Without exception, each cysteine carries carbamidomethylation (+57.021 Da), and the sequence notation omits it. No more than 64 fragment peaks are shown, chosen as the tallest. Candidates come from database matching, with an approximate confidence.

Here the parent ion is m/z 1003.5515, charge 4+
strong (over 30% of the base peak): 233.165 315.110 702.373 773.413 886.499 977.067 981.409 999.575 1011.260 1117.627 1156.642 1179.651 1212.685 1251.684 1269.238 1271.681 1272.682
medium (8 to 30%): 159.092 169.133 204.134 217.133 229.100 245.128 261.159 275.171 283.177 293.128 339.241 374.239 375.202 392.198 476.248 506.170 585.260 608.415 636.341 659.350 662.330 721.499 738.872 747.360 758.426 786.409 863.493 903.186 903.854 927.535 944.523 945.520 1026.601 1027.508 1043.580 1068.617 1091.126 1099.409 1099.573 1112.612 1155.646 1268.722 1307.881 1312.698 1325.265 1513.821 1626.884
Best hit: IFNTWM(ox)GDPGKVLLLEEVVKVIQEEKLLANVDVAGK
Reliability: secure
Alternative assignments: none
PTMs: oxidation on M6
Elemental formula: C183H300N44O54S
Precursor error: -0.8 ppm
Explained intensity: 44%
Bonds covered: 22 of 35
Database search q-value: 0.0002
From protein: (S)-3-amino-2-methylpropionate transaminase (Gabat, Q8MYV0)
Location: 365-400
Organism: Drosophila melanogaster
Residues the ladder does not order: I1-F2, M6-D8, P9-V12, Q23-K26, N30-D32, G35-K36
Annotation: 773.41 = y8 | 886.50 = y9 | 233.17 = a2 | 999.58 = y10 | 977.07 = y18²⁺ | 702.37 = y7 | 981.41 = b8 | 275.17 = y3 | 1325.27 = y24²⁺ | 927.54 = y17²⁺ | 662.33 = b5 | 374.24 = y4 | 476.25 = b4 | 863.49 = y16²⁺ | 283.18 = int(PGK) | 1155.65 = y21²⁺ | 204.13 = y2 | 261.16 = b2 | 1513.82 = y14 | 1026.60 = y19²⁺ | 375.20 = b3 | 608.42 = int(PGKVLL) | 506.17 = int(WM(ox)GD) | 1091.13 = y20²⁺ | 159.09 = W immonium | 1626.88 = y15 | 1268.72 = y23²⁺ | 786.41 = b14-NH3²⁺

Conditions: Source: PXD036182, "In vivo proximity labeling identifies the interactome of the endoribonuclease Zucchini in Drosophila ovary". organism=Drosophila melanogaster. The sample: material: ovary; extract: streptavidin-enriched biotinylated peptides. The peptides result from digestion with trypsin. Which instrument and fragmentation? Orbitrap Eclipse and HCD.